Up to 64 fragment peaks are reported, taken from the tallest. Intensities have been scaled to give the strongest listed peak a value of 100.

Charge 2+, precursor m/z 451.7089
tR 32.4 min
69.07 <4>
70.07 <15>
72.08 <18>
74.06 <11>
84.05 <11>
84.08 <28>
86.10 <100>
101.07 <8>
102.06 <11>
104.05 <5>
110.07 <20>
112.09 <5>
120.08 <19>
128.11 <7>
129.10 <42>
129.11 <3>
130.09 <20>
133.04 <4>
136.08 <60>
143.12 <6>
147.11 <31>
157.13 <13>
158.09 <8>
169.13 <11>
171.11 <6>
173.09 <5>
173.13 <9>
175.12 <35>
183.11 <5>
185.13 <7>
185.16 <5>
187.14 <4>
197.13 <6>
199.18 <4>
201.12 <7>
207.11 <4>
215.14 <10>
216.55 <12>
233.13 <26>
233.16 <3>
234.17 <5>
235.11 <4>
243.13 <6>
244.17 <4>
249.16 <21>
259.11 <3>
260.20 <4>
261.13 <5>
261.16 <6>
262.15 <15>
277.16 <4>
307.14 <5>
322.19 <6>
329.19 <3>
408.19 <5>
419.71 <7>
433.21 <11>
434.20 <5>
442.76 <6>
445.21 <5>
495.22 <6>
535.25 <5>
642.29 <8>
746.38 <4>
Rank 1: M[Oxidation]LFSTC[Carbamidomethyl]K, probability 0.98
Modified residues: oxidation on M1 and carbamidomethylation on C6
Formula: C38H63N9O12S2
Monoisotopic mass: 901.4038 Da
Precursor error: -0.6 ppm
Intensity explained: 43%
Bonds covered: 5 of 6
Source protein: Peroxisomal carnitine O-octanoyltransferase (Crot, Q9DC50)
Residues: 161-167
Organism: Mus musculus
Measured neutral mass: 901.403 Da
Fragment matches: 74.06 = immonium T | 84.08 = immonium K-NH3 | 86.10 = immonium L/I | 104.05 = immonium M | 120.08 = immonium F | 129.10 = y1-H2O | 130.09 = y1-NH3 | 133.04 = immonium C(cam) | 147.11 = y1 | 197.13 = b2-CH4SO | 233.13 = a2 | 261.13 = b2 | 307.14 = y2 | 408.19 = b3 | 419.71 = precursor-CH4SO++ | 495.22 = b4 | 642.29 = y5

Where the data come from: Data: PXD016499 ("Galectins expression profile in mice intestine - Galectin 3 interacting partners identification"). Species: Mus musculus. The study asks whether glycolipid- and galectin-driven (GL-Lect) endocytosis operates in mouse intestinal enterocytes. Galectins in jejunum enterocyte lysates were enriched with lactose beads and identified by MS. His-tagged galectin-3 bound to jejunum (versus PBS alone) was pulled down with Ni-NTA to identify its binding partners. Experimental condition: strain: C57BL/6; material: jejunum enterocytes. Proteins were digested with trypsin. Fragment ions were generated by HCD.